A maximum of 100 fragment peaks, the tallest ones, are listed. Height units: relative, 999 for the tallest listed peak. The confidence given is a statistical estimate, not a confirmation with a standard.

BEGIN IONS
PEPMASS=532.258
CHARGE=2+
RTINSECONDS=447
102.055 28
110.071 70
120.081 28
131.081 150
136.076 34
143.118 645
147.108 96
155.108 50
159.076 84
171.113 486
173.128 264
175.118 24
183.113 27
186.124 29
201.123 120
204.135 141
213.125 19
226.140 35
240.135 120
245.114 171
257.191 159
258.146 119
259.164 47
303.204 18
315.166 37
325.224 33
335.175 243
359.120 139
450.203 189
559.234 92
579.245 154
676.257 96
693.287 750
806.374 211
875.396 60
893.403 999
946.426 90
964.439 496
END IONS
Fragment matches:
204.135 y2
335.175 y3
450.203 y4
579.245 y5
693.287 y6
806.374 y7
893.403 y8
964.439 y9
171.113 b2
258.146 b3
186.124 y2-H2O
676.257 y6-NH3
875.396 y8-H2O
946.426 y9-H2O
240.135 b3-H2O
143.118 a2
131.081 internal AS-CO
159.076 internal AS
173.128 internal SI-CO
183.113 internal SI-H2O
201.123 internal SI
315.166 internal SIN
359.120 internal NED
102.055 immonium E
Sequence: VASINEDMGK - confident, 99%
Formula: C43H74N12O17S
Calculated mass: 1062.5016 Da
Share of listed intensity explained: 87%
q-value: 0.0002
Precursor neutral mass: 1062.501 Da
Residues whose order the peaks leave open: G9-K10

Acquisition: The proteins had been digested by trypsin.